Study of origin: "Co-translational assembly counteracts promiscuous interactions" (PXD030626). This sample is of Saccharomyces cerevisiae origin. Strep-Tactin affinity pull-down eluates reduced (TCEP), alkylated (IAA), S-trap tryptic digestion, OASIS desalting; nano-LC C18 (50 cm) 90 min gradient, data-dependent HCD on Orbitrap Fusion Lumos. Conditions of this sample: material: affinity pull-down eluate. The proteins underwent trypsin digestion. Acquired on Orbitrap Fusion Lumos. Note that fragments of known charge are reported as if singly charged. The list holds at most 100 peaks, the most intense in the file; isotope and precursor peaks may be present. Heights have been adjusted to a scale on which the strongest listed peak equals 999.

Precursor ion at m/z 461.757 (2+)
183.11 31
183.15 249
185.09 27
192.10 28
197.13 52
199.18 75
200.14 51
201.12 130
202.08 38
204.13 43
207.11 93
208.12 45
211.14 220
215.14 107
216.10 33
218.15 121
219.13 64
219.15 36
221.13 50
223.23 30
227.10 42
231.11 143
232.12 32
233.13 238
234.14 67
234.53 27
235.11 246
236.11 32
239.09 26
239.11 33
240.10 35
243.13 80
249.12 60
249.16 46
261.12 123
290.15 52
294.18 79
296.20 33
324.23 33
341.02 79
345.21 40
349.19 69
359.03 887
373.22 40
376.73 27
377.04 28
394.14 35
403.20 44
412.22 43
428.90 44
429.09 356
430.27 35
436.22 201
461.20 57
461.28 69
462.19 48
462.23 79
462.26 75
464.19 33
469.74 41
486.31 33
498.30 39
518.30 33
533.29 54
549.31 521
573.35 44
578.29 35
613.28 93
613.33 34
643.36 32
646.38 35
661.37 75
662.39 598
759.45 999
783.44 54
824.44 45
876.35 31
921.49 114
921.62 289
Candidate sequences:
1) YPLLSMAK, almost certain, 99%
Modified residues: none
Monoisotopic mass: 921.4994 Da
Explained intensity: 38%
Cleavages seen: 6 of 7
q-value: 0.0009
Source protein: E3 ubiquitin-protein ligase TOM1 (TOM1, Q03280)
Position in protein: 1418-1425
Protein's organism: Saccharomyces cerevisiae
Marked peaks: 218.15 is y2, 349.19 is y3, 436.22 is y4, 549.31 is y5, 662.39 is y6, 759.45 is y7, 261.12 is b2, 200.14 is y2-H2O, 201.12 is y2-NH3, 233.13 is a2, 324.23 is int. PLL, 403.20 is int. LSMA, 219.15 is y2 M+1